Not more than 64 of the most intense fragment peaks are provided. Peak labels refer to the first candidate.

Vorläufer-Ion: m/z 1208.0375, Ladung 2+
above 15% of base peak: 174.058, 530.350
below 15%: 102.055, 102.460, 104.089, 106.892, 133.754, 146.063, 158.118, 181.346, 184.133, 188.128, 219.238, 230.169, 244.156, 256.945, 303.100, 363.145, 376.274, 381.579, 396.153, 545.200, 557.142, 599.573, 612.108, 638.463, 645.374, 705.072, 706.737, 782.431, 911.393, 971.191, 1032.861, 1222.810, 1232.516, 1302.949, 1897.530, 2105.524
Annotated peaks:
m/z 530.35: y3
m/z 174.06: b1
m/z 303.10: b2
m/z 376.27: y1
m/z 545.20: b5
m/z 230.17: intact tag
m/z 146.06: a1
m/z 782.43: y5
m/z 645.37: y4
m/z 102.06: imm(E)
Putative peptide: (ac)-MEANGSPGTSGSANDSQHDPGK(tmt) - high, 90%
Modified residues: acetylation on the N-terminus and a TMT 6/10/11-plex tag on K22
Precursor error: -0.1 ppm
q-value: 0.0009
Observed mass: 2414.060 Da
Stretches of unproven order: A3-G5, S6-Q17, P20-G21

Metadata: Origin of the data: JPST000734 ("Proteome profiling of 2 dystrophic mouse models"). The specimen is from Mus musculus. Experimental condition: strain: C57BL/6 background; material: tibialis anterior muscle; health: mixed: healthy and Duchenne muscular dystrophy models; time: 16 weeks of age; multiplexed genotypes: wild type, mdx, mdx52 (3 mice each); fraction: IEF fraction 07. The digest was prepared with trypsin. The mass spectrometer used was Q Exactive, with HCD as the fragmentation method.